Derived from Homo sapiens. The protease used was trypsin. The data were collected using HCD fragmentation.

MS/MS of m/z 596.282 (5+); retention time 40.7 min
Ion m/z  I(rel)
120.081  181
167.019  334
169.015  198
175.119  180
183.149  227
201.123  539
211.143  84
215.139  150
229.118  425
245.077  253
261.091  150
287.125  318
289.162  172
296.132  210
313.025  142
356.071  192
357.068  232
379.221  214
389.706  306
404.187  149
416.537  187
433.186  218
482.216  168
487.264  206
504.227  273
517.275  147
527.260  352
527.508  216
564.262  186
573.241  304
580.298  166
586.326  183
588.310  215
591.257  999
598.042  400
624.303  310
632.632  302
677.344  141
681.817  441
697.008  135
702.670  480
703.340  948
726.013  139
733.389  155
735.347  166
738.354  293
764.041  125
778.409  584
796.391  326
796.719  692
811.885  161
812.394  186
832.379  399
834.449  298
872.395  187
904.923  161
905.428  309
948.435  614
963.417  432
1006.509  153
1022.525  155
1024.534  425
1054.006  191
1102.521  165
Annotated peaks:
* 175.119 = y1
* 624.303 = y10^2
* 416.537 = y10^3
* 681.817 = y11^2
* 738.354 = y12^2
* 811.885 = y13^2
* 904.923 = y15^2
* 948.435 = y16^2
* 632.632 = y16^3
* 702.670 = y18^3
* 764.041 = y20^3
* 796.391 = y21^3
* 433.186 = b3
* 504.227 = b4
* 591.257 = b5
* 296.132 = b5^2
* 872.395 = b8
* 527.260 = b5-CH4SO
* 573.241 = b5-H2O
* 287.125 = b5-H2O^2
* 120.081 = Imm-F
* 796.719 = y21^3 isotope
* 812.394 = y13^2 isotope
* 905.428 = y15^2 isotope
Possible peptides:
- REM(ox)ASPPSPLSGEFLDTKDRQAEEDR, highly likely
Mods: oxidation on M3 | Formula: C123H197N37O47S | Monoisotopic mass: 2976.3883 Da | Matched intensity: 44% | Cleavages seen: 12 of 25 | Precursor neutral mass: 2976.374 Da | Order not shown by the fragments: R1-M3, P7-S8, P9-L10, G12-E13, T17-D25